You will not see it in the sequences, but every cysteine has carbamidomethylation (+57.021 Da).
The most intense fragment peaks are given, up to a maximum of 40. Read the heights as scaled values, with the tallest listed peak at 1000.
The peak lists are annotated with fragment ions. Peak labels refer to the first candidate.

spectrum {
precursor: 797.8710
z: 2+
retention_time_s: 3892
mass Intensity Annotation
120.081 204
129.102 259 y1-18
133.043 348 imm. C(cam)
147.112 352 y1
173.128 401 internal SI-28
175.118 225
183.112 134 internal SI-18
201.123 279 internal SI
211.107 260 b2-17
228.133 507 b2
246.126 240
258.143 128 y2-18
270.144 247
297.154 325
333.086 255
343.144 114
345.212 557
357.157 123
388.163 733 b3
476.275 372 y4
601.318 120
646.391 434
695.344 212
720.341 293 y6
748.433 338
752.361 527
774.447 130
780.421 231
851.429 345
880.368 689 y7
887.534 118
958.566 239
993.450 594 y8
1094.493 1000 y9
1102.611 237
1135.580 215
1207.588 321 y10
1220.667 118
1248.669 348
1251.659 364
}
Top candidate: LNCLTLCDESIEK (0.99)
Error: -6.5 ppm
Matched intensity: 52%
Bonds covered: 8 of 12
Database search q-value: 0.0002
Protein: Protein MAK11 (MAK11, P20484)
Position in protein: 346-358
Measured neutral mass: 1593.727 Da

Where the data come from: Origin (species): Saccharomyces cerevisiae. Conditions of this sample: strain: S288c (ATCC 204508); material: tryptic digest of whole cells with spiked-in protein digests; spike-in mixture: sample 1. enzyme=trypsin. Mass spectrometer: Q Exactive. Fragmentation method: HCD.